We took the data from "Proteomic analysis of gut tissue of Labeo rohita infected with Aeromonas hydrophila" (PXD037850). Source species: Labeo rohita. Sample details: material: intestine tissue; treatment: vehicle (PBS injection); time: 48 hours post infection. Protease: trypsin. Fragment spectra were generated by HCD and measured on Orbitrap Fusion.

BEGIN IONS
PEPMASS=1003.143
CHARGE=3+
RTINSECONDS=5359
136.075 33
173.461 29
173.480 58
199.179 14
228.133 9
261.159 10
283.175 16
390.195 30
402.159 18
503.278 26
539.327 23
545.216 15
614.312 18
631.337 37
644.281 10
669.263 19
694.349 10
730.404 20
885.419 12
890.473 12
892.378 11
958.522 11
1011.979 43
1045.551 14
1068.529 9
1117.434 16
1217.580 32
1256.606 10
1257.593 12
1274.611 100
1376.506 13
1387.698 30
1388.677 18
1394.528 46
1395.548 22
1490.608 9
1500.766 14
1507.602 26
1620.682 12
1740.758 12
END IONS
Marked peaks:
ion	m/z
y3	390.20
y4	503.28
y5	631.34
y6	730.40
y8	958.52
y9	1045.55
y11	1217.58
y12	1274.61
y13	1387.70
y13 2+	694.35
y14	1500.77
b8	669.26
b14	1117.43
b17	1394.53
b18	1507.60
b19	1620.68
y5-NH3	614.31
y12-H2O	1256.61
y12-NH3	1257.59
b17-H2O	1376.51
int(VQ)	228.13
imm(Y)	136.08
Likeliest peptide: GGYGGGYGGGYGGGYGGILIGGDSDLVQLNEK
Confidence: probable
Theoretical neutral mass: 3006.3995 Da
Share of listed intensity explained: 61%
Cleavages seen: 13 of 31
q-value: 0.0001
Observed mass: 3006.407 Da
Order taken from the database: G1-G8, G9-G14, Y15-G17, G22-D23, D25-L26, N30-K32